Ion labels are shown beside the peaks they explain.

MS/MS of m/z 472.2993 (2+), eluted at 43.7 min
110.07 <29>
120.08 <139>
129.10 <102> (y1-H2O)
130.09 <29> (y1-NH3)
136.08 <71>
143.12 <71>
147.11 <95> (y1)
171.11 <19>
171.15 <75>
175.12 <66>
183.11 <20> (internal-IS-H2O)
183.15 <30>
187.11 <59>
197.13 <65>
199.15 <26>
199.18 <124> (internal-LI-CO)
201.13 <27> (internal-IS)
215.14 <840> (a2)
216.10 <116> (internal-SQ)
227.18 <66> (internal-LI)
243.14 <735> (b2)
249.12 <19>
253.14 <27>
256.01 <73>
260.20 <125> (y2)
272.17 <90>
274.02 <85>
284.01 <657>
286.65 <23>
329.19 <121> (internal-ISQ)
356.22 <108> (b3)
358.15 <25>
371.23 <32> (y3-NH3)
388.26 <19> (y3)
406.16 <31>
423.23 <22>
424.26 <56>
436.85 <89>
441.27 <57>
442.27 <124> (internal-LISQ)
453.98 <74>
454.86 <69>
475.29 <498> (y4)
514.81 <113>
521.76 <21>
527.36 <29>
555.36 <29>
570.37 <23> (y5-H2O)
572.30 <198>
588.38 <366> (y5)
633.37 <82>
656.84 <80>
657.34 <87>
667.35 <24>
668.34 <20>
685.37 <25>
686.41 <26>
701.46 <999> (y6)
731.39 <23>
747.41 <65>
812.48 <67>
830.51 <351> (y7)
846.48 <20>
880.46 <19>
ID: LELISQLK 0.98
PTMs: none; Formula: C43H78N10O13; Monoisotopic mass: 942.5750 Da; Error: +9.6 ppm; Measured neutral mass: 942.584 Da

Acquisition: Organism: Homo sapiens. The peptides come from proteins digested with trypsin. The technique used to fragment the peptides was HCD.